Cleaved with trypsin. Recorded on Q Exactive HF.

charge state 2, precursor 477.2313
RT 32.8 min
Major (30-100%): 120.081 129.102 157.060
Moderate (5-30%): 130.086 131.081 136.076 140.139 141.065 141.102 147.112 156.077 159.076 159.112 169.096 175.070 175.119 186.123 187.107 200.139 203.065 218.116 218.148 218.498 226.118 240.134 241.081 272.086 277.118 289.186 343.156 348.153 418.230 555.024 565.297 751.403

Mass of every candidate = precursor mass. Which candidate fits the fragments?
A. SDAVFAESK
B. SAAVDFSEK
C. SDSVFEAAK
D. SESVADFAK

C

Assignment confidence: secure, 99%
Peak labels: 147.112 [y1+], 218.148 [y2+], 289.186 [y3+], 418.230 [y4+], 565.297 [y5+], 751.403 [y7+], 203.065 [b2+], 129.102 [y1-H2O+], 130.086 [y1-NH3+], 200.139 [y2-H2O+], 272.086 [b3-H2O+], 175.070 [a2+], 348.153 [int. FEA], 120.081 [F immonium]